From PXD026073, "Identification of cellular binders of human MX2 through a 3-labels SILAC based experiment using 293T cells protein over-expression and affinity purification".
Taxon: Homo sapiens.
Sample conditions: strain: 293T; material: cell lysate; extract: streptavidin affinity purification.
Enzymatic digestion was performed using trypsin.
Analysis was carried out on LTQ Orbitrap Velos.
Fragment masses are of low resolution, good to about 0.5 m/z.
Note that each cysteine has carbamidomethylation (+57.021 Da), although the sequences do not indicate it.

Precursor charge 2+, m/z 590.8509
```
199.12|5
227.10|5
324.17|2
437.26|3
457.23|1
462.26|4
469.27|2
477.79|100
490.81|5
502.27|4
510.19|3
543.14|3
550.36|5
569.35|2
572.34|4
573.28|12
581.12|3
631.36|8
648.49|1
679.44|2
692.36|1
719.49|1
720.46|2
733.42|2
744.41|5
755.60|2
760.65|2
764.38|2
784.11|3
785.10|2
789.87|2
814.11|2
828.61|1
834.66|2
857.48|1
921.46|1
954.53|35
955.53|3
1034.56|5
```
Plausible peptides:
1. [+26.0157]-SLPLLENQIK (moderate, 80%)
2. none of these (very low, 20%)
Precursor neutral mass: 1179.687 Da
Fragment annotation: y8²⁺ 477.79; y8 954.53; y5 631.36; y6 744.41; a2 199.12; b5 550.36; b9 1034.56; b2 227.10; y4 502.27; b4 437.26; y8 M+1 955.53; b3 324.17; b8 921.46